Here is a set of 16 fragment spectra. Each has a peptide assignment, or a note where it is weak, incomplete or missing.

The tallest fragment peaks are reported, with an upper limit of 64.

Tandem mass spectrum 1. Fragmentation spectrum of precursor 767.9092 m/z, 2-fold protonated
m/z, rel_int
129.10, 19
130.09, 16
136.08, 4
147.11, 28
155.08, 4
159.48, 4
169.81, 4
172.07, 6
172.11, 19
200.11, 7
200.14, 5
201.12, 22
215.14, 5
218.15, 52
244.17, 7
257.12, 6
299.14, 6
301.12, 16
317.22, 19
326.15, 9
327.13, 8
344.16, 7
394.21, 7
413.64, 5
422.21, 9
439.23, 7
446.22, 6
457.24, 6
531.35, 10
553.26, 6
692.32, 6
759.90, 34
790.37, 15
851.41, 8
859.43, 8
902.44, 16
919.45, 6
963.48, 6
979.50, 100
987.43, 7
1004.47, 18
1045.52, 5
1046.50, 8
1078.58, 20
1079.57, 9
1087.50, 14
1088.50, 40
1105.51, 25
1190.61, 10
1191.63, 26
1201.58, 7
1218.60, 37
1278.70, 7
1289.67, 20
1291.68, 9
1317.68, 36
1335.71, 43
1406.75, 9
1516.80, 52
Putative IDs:
* QAGSIVPDVDTLVAK with a sodium ion in place of a proton (+21.982 Da); the site is not settled, 0.90
Fragment annotation: 129.10 (y1-H2O) | 130.09 (y1-NH3) | 147.11 (y1) | 172.11 (a2) | 200.11 (b2) | 200.14 (y2-H2O) | 201.12 (y2-NH3) | 215.14 (int TL) | 218.15 (y2) | 257.12 (b3) | 317.22 (y3) | 326.15 (b4-H2O) | 327.13 (b4-NH3) | 344.16 (b4) | 439.23 (b5-H2O) | 457.24 (b5) | 531.35 (y5) | 790.37 (b8) | 979.50 (y9) | 987.43 (b10-NH3) | 1004.47 (b10) | 1078.58 (y10) | 1087.50 (b11-H2O) | 1088.50 (b11-NH3) | 1105.51 (b11) | 1190.61 (a12) | 1201.58 (b12-NH3) | 1218.60 (b12) | 1278.70 (y12) | 1289.67 (a13) | 1317.68 (b13) | 1335.71 (y13) | 1406.75 (y14)

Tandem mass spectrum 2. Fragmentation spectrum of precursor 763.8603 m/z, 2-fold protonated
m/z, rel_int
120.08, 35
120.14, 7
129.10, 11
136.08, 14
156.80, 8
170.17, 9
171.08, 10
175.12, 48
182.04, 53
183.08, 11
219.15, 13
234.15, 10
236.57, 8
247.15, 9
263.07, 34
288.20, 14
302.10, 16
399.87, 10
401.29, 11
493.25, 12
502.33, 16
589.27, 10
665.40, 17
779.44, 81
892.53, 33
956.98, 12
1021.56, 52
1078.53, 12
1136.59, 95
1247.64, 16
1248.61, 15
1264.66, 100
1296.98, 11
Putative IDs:
* DM[+15.9949]QDELNYTIIR, 0.99
Mods: oxidation on M2
Theoretical neutral mass: 1525.7083 Da
Cleavages seen: 10 of 11
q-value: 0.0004
Organism: Trichoplusia ni
Fragment annotation: 136.08 (imm(Y)) | 175.12 (y1) | 263.07 (b2) | 288.20 (y2) | 401.29 (y3) | 502.33 (y4) | 665.40 (y5) | 779.44 (y6) | 892.53 (y7) | 1021.56 (y8) | 1136.59 (y9) | 1247.64 (y10-NH3) | 1264.66 (y10)

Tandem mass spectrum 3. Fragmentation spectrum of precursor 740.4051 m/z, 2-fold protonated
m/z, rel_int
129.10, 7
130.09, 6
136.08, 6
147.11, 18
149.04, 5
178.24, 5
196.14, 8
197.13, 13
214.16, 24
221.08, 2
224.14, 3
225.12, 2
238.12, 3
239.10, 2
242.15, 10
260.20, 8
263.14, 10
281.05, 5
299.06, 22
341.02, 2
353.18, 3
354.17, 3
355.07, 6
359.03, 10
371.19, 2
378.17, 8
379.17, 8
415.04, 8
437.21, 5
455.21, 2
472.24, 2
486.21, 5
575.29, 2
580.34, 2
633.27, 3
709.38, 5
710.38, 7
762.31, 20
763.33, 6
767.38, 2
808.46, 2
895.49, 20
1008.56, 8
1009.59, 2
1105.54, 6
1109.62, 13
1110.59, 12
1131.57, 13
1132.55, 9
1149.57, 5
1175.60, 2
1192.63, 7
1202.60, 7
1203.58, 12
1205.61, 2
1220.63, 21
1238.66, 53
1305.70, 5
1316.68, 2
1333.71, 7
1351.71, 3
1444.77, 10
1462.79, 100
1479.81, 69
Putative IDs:
* QIETLSVELNALK, carrying a sodium ion in place of a proton (+21.982 Da) at an undetermined site, 0.90
Organism: Trichoplusia ni
Fragment annotation: 129.10 (y1-H2O) | 130.09 (y1-NH3) | 147.11 (y1) | 214.16 (a2) | 224.14 (b2-H2O) | 225.12 (b2-NH3) | 242.15 (b2) | 260.20 (y2) | 353.18 (b3-H2O) | 354.17 (b3-NH3) | 371.19 (b3) | 455.21 (b4-NH3) | 472.24 (b4) | 709.38 (y6) | 808.46 (y7) | 895.49 (y8) | 1008.56 (y9) | 1109.62 (y10) | 1131.57 (b10-H2O) | 1132.55 (b10-NH3) | 1149.57 (b10) | 1192.63 (a11) | 1202.60 (b11-H2O) | 1203.58 (b11-NH3) | 1220.63 (b11) | 1238.66 (y11) | 1305.70 (a12) | 1316.68 (b12-NH3) | 1333.71 (b12) | 1479.81 (p)

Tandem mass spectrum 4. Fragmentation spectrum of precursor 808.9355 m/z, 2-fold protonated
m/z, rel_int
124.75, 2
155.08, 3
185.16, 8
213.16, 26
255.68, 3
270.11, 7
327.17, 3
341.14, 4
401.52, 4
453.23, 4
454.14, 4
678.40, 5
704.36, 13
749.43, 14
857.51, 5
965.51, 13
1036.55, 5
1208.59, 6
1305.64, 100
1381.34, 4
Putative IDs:
* VLVPGDASEAGVFSLR, 0.90
Mods: none
Theoretical neutral mass: 1615.8570 Da
Cleavages seen: 7 of 15
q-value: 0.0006
Organism: Trichoplusia ni
Fragment annotation: 155.08 (int PG) | 185.16 (a2) | 213.16 (b2) | 270.11 (int PGD) | 341.14 (int PGDA) | 678.40 (y6) | 749.43 (y7) | 965.51 (y9) | 1036.55 (y10) | 1208.59 (y12) | 1305.64 (y13)

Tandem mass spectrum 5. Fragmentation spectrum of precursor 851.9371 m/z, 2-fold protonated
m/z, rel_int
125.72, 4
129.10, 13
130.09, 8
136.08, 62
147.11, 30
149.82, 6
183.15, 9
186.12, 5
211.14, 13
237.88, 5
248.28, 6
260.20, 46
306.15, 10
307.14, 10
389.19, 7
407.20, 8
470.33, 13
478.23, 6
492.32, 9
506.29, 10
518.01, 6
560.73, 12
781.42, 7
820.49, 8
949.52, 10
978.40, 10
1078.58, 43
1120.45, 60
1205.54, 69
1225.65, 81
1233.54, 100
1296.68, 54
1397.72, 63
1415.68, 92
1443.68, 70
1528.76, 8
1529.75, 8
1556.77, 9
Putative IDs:
* AAYTAFEETNLPILK, carrying a sodium ion in place of a proton (+21.982 Da) at an undetermined site, 0.90
Organism: Trichoplusia ni
Fragment annotation: 129.10 (y1-H2O) | 130.09 (y1-NH3) | 136.08 (imm(Y)) | 147.11 (y1) | 183.15 (int LP-CO) | 211.14 (int LP) | 260.20 (y2) | 306.15 (b3) | 389.19 (b4-H2O) | 407.20 (b4) | 470.33 (y4) | 478.23 (b5) | 949.52 (y8) | 1078.58 (y9) | 1120.45 (b10) | 1205.54 (a11) | 1225.65 (y10) | 1233.54 (b11) | 1296.68 (y11) | 1397.72 (y12) | 1415.68 (a13) | 1443.68 (b13) | 1528.76 (a14) | 1556.77 (b14)

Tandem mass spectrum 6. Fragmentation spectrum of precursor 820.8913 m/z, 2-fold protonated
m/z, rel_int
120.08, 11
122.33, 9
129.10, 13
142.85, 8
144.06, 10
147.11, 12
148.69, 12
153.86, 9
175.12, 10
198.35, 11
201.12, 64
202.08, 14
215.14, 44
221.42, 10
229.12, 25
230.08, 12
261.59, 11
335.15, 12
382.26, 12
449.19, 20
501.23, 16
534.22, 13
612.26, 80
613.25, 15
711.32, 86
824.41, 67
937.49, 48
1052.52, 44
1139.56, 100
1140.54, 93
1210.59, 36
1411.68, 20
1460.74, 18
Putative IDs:
* DLSNASDLLVYNC[+57.0215]R via the M+1 peak, 0.99
Mods: carbamidomethylation on C13
Theoretical neutral mass: 1638.7672 Da
Cleavages seen: 11 of 13
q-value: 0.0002
Organism: Trichoplusia ni
Fragment annotation: 175.12 (y1) | 201.12 (a2) | 202.08 (int SN) | 229.12 (b2) | 335.15 (y2) | 449.19 (y3) | 501.23 (b5) | 612.26 (y4) | 711.32 (y5) | 824.41 (y6) | 937.49 (y7) | 1052.52 (y8) | 1139.56 (y9) | 1210.59 (y10) | 1411.68 (y12)

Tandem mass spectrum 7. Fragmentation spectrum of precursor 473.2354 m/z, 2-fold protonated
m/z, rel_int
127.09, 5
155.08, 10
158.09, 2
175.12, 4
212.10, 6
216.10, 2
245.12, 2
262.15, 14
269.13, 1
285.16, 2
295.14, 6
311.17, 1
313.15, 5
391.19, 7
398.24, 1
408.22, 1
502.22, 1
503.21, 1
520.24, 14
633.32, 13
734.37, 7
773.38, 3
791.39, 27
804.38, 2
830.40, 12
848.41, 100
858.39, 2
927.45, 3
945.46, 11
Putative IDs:
* PGGTIEESR, 0.99
Mods: none
Theoretical neutral mass: 944.4563 Da
Cleavages seen: 8 of 8
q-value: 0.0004
Organism: Trichoplusia ni
Fragment annotation: 127.09 (a2) | 155.08 (b2) | 158.09 (y1-NH3) | 175.12 (y1) | 212.10 (b3) | 216.10 (int GGT) | 245.12 (y2-NH3) | 262.15 (y2) | 285.16 (a4) | 295.14 (b4-H2O) | 313.15 (b4) | 391.19 (y3) | 408.22 (b5-H2O) | 502.22 (y4-H2O) | 503.21 (y4-NH3) | 520.24 (y4) | 633.32 (y5) | 734.37 (y6) | 773.38 (y7-H2O) | 791.39 (y7) | 830.40 (y8-H2O) | 848.41 (y8) | 945.46 (p)

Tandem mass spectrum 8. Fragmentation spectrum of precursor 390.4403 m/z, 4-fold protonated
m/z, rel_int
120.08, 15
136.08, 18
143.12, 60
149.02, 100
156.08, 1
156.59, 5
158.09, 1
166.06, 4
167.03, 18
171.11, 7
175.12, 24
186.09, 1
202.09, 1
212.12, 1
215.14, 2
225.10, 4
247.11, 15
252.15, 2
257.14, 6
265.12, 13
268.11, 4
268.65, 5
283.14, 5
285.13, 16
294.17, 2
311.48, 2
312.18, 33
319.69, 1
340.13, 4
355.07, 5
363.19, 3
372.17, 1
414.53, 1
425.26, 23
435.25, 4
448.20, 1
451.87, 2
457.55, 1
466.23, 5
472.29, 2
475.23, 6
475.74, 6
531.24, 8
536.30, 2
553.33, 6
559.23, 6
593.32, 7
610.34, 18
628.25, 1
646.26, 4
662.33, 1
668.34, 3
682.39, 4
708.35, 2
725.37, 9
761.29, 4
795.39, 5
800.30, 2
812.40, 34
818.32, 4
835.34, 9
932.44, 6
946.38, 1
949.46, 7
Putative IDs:
* GLEYFHSN[+0.9840]GQIHR, 0.99
Mods: deamidation on N8
Theoretical neutral mass: 1557.7324 Da
Cleavages seen: 9 of 12
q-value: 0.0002
Fragment annotation: 120.08 (imm(F)) | 136.08 (imm(Y)) | 143.12 (a2) | 156.59 (y2^2+) | 158.09 (y1-NH3) | 171.11 (b2) | 175.12 (y1) | 186.09 (int GQ) | 225.10 (int HS) | 257.14 (int FH-CO) | 268.65 (y4-NH3^2+) | 285.13 (int FH) | 294.17 (y2-H2O) | 312.18 (y2) | 340.13 (int HSN[+0.9840]) | 363.19 (y6^2+) | 372.17 (int FHS) | 425.26 (y3) | 448.20 (int YFH) | 466.23 (y8-H2O^2+) | 475.23 (y8^2+) | 475.74 (y8^2+ iso1) | 553.33 (y4) | 559.23 (b10-NH3^2+) | 593.32 (y5-NH3) | 610.34 (y5) | 708.35 (y6-NH3) | 725.37 (y6) | 812.40 (y7) | 932.44 (y8-NH3) | 949.46 (y8)

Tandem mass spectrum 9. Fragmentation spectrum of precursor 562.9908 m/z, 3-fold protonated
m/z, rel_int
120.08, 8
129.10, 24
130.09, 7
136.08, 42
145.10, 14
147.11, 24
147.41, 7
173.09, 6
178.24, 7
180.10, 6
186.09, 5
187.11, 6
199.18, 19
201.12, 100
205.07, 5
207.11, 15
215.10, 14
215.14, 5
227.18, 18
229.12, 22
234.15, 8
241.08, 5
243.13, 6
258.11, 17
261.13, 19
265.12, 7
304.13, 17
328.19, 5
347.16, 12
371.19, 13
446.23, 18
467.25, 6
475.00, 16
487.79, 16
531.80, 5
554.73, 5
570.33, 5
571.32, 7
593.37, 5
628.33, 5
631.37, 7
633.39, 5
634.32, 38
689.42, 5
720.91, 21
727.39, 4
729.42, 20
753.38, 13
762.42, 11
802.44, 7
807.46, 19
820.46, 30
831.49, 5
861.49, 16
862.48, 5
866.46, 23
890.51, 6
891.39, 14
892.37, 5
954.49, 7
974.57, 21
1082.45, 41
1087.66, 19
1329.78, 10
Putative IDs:
* DIQEIILVKPM[+15.9949]GVSK via the M+1 peak, 0.95
Mods: oxidation on M11
Theoretical neutral mass: 1684.9433 Da
Cleavages seen: 9 of 14
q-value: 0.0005
Fragment annotation: 129.10 (y1-H2O) | 130.09 (y1-NH3) | 147.11 (y1) | 187.11 (y4-NH3^2+) | 201.12 (a2) | 229.12 (b2) | 234.15 (y2) | 371.19 (int IQE) | 487.79 (y9^2+) | 570.33 (y6-CH4SO) | 634.32 (y6) | 720.91 (y13-NH3^2+) | 729.42 (y13^2+) | 762.42 (y7) | 807.46 (b7-H2O) | 861.49 (y8) | 974.57 (y9) | 1087.66 (y10) | 1329.78 (y12)

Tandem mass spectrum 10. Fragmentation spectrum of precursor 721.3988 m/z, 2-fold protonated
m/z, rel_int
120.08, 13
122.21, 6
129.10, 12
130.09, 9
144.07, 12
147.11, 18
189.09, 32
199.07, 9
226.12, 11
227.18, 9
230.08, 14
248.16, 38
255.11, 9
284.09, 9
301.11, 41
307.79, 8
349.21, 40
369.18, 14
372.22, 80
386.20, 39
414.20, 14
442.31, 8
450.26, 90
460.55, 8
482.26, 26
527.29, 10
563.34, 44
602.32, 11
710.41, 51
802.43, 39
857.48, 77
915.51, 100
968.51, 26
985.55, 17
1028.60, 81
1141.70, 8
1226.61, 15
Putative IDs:
* AN[+0.9840]NIIITVTEPQK, 0.75
* ANN[+0.9840]IIITVTEPQK, 0.20
Organism: Trichoplusia ni
Fragment annotation under the best match: 129.10 (y1-H2O) | 130.09 (y1-NH3) | 147.11 (y1) | 226.12 (int PQ) | 227.18 (int II) | 230.08 (int N[+0.9840]N) | 284.09 (b3-NH3) | 301.11 (b3) | 372.22 (y3) | 386.20 (a4) | 414.20 (b4) | 527.29 (b5) | 602.32 (y5) | 802.43 (y7) | 915.51 (y8) | 1028.60 (y9)

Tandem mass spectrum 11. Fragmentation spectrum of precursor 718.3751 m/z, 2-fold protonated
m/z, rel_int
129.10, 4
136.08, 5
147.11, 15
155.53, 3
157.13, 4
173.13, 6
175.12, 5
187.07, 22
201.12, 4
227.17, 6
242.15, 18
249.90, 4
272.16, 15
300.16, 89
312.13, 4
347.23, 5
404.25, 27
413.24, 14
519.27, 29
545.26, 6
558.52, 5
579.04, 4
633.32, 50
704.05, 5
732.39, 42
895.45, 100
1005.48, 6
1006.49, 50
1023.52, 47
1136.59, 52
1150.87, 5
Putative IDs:
* DAILQYVNN[+0.9840]GSIK, 0.98
Mods: deamidation on N9
Theoretical neutral mass: 1434.7355 Da
Cleavages seen: 10 of 12
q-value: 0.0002
Fragment annotation: 129.10 (y1-H2O) | 136.08 (imm(Y)) | 147.11 (y1) | 173.13 (int SI-CO) | 187.07 (b2) | 201.12 (int SI) | 227.17 (int IL) | 242.15 (int LQ) | 272.16 (a3) | 300.16 (b3) | 347.23 (y3) | 404.25 (y4) | 413.24 (b4) | 519.27 (y5) | 633.32 (y6) | 732.39 (y7) | 895.45 (y8) | 1006.49 (y9-NH3) | 1023.52 (y9) | 1136.59 (y10)

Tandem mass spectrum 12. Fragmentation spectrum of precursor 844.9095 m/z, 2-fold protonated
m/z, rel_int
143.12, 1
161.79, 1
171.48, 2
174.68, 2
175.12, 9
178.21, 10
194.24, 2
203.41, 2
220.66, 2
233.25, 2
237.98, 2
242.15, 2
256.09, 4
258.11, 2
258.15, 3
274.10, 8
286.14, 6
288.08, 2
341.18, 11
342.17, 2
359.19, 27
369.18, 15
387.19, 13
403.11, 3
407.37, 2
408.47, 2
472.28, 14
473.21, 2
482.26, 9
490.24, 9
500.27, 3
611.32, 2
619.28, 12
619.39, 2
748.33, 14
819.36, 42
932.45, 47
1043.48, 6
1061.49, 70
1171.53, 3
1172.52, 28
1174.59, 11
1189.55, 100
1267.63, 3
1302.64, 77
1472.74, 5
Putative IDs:
* TN[+0.9840]GLLQELAEEWER, 0.98
Mods: deamidation on N2
Theoretical neutral mass: 1687.8053 Da
Cleavages seen: 11 of 13
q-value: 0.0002
Fragment annotation: 175.12 (y1) | 242.15 (int LQ) | 256.09 (b3-H2O) | 258.11 (int QE) | 274.10 (b3) | 286.14 (int N[+0.9840]GL) | 359.19 (a4) | 369.18 (b4-H2O) | 387.19 (b4) | 472.28 (a5) | 473.21 (y3-NH3) | 482.26 (b5-H2O) | 490.24 (y3) | 500.27 (b5) | 619.28 (y4) | 748.33 (y5) | 819.36 (y6) | 932.45 (y7) | 1043.48 (y8-H2O) | 1061.49 (y8) | 1171.53 (y9-H2O) | 1172.52 (y9-NH3) | 1189.55 (y9) | 1302.64 (y10) | 1472.74 (y12)

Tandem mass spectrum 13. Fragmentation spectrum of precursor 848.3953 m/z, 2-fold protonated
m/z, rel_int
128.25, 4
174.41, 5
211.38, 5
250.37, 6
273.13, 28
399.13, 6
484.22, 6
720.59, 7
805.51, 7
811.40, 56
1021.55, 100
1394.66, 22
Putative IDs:
* NWDEEPIPSVHSER via the M+1 peak, 0.60
Fragment annotation: 273.13 (a2) | 399.13 (b3-NH3) | 811.40 (y7) | 1021.55 (y9) | 1394.66 (y12)

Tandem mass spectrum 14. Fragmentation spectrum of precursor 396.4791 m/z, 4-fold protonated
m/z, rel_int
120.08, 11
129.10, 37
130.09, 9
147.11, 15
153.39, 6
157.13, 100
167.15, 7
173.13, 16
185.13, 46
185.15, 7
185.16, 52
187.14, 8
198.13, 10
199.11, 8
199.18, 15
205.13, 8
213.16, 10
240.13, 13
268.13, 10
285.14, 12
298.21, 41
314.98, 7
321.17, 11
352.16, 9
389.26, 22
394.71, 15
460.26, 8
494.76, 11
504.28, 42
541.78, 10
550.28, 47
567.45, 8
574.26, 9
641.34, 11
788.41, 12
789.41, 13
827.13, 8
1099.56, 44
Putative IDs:
* AIIVPTSIFHN[+0.9840]NKK, 0.90
* AIIVPTSIFHNN[+0.9840]KK, 0.10
Mods: deamidation on N11
Theoretical neutral mass: 1581.8879 Da
Cleavages seen: 8 of 13
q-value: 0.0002
Organism: Trichoplusia ni
Fragment annotation under the best match: 120.08 (imm(F)) | 129.10 (y1-H2O) | 130.09 (y1-NH3) | 147.11 (y1) | 157.13 (a2) | 185.13 (b2) | 185.16 (int IV-CO) | 199.11 (int PT) | 213.16 (int IV) | 285.14 (int FH) | 298.21 (b3) | 321.17 (y5^2+) | 389.26 (y3) | 394.71 (y6^2+) | 494.76 (y8^2+) | 504.28 (y4) | 641.34 (y5) | 788.41 (y6)

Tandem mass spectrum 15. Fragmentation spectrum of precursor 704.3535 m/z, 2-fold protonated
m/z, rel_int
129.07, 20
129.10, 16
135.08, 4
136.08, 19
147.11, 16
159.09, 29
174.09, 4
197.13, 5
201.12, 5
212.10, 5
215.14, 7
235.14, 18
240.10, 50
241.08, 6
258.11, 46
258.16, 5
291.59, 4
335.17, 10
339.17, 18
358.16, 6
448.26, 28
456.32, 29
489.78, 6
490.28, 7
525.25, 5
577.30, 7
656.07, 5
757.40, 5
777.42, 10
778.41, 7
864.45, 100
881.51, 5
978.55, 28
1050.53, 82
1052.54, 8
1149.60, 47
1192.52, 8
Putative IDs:
* EQVWSSIELGMK via the M+1 peak, 0.99
Mods: none
Theoretical neutral mass: 1405.6912 Da
Cleavages seen: 8 of 11
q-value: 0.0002
Organism: Trichoplusia ni
Fragment annotation: 129.10 (y1-H2O) | 147.11 (y1) | 159.09 (imm(W)) | 201.12 (int SI) | 240.10 (b2-H2O) | 241.08 (b2-NH3) | 258.11 (b2) | 335.17 (y3) | 339.17 (b3-H2O) | 448.26 (y4) | 525.25 (b4-H2O) | 577.30 (y5) | 777.42 (y7) | 864.45 (y8) | 1050.53 (y9) | 1149.60 (y10)

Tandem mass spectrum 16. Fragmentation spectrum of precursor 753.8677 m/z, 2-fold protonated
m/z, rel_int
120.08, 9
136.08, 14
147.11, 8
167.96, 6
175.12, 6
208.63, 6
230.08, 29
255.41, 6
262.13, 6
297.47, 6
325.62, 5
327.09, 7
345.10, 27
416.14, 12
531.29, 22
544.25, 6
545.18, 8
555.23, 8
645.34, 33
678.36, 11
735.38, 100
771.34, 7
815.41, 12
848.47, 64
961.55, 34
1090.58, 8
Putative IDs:
* NDDAELLGFGNNVK via the M+1 peak, 0.99
Mods: none
Theoretical neutral mass: 1504.7158 Da
Cleavages seen: 9 of 13
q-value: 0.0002
Organism: Trichoplusia ni
Fragment annotation: 120.08 (imm(F)) | 147.11 (y1) | 230.08 (b2) | 327.09 (b3-H2O) | 345.10 (b3) | 416.14 (b4) | 531.29 (y5) | 545.18 (b5) | 678.36 (y6) | 735.38 (y7) | 848.47 (y8) | 961.55 (y9) | 1090.58 (y10)

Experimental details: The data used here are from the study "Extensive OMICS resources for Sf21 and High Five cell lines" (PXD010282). Species in the dataset: Spodoptera frugiperda and Trichoplusia ni. Proteins were proteolysed with trypsin. The peak lists were processed by MaxQuant, which moves fragments of known charge to their 1+ m/z.